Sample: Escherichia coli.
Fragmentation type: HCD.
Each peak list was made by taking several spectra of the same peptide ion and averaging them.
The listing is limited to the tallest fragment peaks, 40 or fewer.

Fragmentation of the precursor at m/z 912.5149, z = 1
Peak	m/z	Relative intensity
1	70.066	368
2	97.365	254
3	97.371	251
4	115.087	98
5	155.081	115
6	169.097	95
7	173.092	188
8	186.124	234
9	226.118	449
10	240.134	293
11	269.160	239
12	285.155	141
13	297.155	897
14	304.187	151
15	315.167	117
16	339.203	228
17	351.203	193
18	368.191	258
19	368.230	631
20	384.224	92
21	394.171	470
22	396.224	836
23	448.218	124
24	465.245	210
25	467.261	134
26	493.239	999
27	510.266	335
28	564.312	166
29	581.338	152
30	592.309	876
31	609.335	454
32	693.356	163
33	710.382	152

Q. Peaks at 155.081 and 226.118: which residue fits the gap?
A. The peaks are 71.037 apart, matching alanine (A) with residue mass 71.037.

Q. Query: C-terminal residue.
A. L/I (leucine or isoleucine).

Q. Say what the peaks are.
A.
- imm. P, 70.066
- b2+, 155.081
- int(PA), 169.097
- int(TA), 173.092
- b3+, 226.118
- int(PAA), 240.134
- a4+, 269.160
- int(AVN), 285.155
- b4+, 297.155
- y3+, 304.187
- int(NVT), 315.167
- int(PAAV), 339.203
- a5+, 368.230
- int(AVNV), 384.224
- b5+, 396.224
- b6-NH3+, 493.239
- b6+, 510.266
- a7+, 581.338
- b7-NH3+, 592.309
- b7+, 609.335
- b8-NH3+, 693.356
- b8+, 710.382

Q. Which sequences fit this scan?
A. GPAAVNVTAI - 99%